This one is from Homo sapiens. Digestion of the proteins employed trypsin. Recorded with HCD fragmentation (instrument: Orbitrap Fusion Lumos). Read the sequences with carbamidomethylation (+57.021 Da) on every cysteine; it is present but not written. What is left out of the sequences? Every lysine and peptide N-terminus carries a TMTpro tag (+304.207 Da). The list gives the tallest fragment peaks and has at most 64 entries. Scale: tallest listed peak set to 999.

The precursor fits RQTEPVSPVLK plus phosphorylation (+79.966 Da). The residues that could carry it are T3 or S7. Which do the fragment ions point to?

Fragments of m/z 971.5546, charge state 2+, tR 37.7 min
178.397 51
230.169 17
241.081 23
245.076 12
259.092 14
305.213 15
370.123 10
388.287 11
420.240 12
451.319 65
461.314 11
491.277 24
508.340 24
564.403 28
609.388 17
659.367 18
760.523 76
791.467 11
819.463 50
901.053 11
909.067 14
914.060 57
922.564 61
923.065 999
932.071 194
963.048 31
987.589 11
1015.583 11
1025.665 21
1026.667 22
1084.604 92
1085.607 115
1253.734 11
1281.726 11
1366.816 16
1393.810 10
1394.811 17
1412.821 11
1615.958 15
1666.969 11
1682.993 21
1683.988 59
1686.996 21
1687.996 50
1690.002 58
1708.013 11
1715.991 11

It is S7, and not T3, that fits b4 at 819.463 and b6 at 1015.583. S7 bears the modification, and the peptide is RQTEPVS[Phospho]PVLK.

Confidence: firm
Fragment ions: {"b7-H3PO4 iso1": 1085.607, "b7-H3PO4": 1084.604, "y4": 760.523, "y1": 451.319, "p-H3PO4²⁺": 922.564, "b4": 819.463, "y2": 564.403, "y7-H3PO4 iso1": 1026.667, "y7-H3PO4": 1025.665, "b10-H3PO4 iso1": 1394.811, "tag ion": 305.213, "b1": 461.314, "a6": 987.589, "b6": 1015.583, "a4": 791.467, "b10-H3PO4": 1393.810}